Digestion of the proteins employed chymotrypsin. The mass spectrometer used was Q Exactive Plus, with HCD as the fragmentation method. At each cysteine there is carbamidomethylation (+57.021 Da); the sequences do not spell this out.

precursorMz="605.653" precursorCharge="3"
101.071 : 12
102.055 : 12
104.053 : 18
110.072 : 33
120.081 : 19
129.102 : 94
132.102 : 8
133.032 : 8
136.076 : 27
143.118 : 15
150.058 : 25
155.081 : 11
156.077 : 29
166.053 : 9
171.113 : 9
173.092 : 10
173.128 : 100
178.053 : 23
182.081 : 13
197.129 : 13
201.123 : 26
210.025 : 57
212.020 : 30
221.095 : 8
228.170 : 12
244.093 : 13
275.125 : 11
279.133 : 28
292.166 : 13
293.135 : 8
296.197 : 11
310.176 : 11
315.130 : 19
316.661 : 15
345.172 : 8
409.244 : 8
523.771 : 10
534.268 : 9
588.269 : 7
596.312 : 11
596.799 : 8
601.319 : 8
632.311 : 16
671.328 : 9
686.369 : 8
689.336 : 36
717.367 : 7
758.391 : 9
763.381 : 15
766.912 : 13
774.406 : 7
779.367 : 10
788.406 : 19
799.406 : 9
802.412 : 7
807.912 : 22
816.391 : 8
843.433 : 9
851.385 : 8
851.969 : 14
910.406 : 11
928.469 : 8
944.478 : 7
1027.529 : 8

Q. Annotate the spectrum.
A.
- immonium E, 102.055
- immonium H, 110.072
- y1, 156.077
- a2, 173.128
- b2, 201.123
- y2-H2O, 275.125
- y2, 293.135
- NEA internal, 315.130
- y5(2+), 316.661
- y6(2+), 345.172
- b6-H2O, 596.312
- y11(2+), 601.319
- y5, 632.311
- y6-H2O, 671.328
- y13(2+), 686.369
- y6, 689.336
- y7, 788.406
- y15-NH3(2+), 799.406
- y15(2+), 807.912
- b9, 928.469
- y9, 944.478
- b10, 1027.529

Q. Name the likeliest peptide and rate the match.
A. TVNEAVKEGVVGPELHH
Est. probability: 99%